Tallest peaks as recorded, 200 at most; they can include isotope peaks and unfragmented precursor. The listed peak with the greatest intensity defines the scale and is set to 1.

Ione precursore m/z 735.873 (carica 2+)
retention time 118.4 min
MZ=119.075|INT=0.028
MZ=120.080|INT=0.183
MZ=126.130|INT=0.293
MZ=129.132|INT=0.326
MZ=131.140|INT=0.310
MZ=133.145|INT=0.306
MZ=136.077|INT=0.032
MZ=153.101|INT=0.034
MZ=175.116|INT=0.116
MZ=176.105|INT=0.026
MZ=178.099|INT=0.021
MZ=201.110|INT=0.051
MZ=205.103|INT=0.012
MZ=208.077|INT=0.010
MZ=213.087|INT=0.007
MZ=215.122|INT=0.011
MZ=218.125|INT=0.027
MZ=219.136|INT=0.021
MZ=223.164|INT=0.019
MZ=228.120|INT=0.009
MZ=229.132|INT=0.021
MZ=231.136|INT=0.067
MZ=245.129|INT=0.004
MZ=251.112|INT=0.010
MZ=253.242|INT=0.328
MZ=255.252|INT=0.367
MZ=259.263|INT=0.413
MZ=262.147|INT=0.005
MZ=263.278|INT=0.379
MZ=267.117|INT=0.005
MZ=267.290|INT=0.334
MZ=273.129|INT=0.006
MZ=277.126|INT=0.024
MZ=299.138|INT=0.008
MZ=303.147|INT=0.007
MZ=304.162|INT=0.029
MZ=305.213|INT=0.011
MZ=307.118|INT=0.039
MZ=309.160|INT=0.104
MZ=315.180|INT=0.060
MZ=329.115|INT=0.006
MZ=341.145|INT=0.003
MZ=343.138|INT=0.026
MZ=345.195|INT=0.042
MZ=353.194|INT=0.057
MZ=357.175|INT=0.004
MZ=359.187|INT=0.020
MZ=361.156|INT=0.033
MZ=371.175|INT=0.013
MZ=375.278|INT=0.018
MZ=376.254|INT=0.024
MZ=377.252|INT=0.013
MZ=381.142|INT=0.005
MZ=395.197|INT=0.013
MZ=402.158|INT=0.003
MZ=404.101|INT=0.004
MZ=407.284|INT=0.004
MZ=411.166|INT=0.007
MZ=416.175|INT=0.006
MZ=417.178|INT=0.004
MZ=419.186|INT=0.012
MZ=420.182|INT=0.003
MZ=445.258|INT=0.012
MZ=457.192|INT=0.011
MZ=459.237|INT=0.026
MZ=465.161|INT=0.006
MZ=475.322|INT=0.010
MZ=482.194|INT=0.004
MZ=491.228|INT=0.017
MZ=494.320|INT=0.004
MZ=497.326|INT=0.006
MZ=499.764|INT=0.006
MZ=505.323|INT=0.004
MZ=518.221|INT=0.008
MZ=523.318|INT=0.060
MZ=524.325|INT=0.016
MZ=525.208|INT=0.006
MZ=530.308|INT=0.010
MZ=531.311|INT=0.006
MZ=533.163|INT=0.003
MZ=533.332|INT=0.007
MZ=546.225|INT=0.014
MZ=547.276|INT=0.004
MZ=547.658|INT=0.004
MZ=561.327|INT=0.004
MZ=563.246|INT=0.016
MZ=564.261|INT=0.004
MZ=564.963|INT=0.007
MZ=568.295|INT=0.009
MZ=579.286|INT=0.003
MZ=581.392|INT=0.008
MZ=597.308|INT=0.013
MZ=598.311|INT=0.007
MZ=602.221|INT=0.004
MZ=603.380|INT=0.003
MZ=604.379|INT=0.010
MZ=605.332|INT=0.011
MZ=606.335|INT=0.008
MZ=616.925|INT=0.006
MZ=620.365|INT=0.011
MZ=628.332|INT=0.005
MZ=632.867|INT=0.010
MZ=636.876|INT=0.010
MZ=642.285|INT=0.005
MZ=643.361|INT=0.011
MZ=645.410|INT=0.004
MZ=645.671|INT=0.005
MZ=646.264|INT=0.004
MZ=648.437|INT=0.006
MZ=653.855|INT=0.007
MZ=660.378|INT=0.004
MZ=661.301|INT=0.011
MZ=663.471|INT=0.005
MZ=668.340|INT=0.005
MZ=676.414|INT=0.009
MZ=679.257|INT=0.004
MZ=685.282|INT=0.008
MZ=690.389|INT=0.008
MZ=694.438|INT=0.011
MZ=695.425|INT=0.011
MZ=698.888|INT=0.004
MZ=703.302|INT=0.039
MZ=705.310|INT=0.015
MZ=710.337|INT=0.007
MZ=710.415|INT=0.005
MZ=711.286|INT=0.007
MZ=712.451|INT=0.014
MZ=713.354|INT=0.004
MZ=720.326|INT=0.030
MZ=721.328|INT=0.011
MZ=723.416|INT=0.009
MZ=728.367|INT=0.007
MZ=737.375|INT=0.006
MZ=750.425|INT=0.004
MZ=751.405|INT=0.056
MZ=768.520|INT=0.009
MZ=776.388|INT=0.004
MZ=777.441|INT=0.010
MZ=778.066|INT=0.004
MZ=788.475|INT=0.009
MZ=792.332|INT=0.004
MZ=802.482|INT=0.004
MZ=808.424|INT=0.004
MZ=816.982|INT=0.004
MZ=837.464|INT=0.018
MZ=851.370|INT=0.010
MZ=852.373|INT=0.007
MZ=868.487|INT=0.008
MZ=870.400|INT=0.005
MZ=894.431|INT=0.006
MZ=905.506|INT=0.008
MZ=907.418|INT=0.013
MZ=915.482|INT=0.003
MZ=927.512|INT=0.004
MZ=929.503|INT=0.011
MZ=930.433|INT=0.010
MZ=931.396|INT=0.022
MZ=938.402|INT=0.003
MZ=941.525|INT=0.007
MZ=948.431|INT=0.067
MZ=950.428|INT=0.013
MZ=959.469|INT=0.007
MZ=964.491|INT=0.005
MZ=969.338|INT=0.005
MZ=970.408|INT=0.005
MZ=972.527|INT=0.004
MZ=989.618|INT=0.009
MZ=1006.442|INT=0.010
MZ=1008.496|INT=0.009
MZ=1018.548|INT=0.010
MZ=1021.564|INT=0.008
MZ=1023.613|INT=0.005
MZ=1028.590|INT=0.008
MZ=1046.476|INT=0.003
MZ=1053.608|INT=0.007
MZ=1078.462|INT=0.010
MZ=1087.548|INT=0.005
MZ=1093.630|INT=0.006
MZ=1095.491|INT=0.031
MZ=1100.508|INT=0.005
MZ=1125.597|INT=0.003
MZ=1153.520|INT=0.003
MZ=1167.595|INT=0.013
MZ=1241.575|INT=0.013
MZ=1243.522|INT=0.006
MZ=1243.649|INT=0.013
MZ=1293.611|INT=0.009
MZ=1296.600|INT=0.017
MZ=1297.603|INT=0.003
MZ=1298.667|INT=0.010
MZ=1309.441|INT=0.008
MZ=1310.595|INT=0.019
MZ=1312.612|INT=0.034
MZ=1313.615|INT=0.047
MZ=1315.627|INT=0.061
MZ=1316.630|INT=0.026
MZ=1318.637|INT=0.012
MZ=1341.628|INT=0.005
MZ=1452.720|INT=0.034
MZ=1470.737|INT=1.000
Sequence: (+304.21)-AFPMPGFDER [0.90]
Modified residues: a TMTpro tag on the N-terminus | Calculated mass: 1469.7298 Da | Intensity explained: 44% | Cleavages seen: 7 of 9 | Measured neutral mass: 1469.731 Da
Peak annotations: p = 1470.737; reporter = 129.132; reporter = 131.140; reporter = 133.145; reporter = 126.130; Imm-F = 120.080; y1 = 175.116; y8 = 948.431; b2 = 523.318; b4 = 751.405; y6-17 = 703.302; y9 = 1095.491; y6 = 720.326; y2 = 304.162; b1 = 376.254; y8-17 = 931.396; b9 = 1296.600; b2+i = 524.325; b8 = 1167.595; y3 = 419.186; whole tag = 305.213; b3 = 620.365; y6+i = 721.328; y7 = 851.370; y9-17 = 1078.462; a4 = 723.416; y7+i = 852.373; y3-17 = 402.158; b9+i = 1297.603

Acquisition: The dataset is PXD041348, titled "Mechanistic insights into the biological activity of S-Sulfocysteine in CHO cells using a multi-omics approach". Organism of origin: Cricetulus griseus. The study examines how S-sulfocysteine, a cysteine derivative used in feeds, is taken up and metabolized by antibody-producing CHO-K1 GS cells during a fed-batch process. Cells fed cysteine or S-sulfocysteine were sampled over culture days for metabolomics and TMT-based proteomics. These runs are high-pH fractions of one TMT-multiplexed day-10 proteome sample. The sample: run type: fraction series; strain: CHO-K1 GS; material: cells; extract: tryptic peptides, high pH reversed-phase fraction; fraction: fraction 3. The digestion used trypsin. The data come from timsTOF Pro.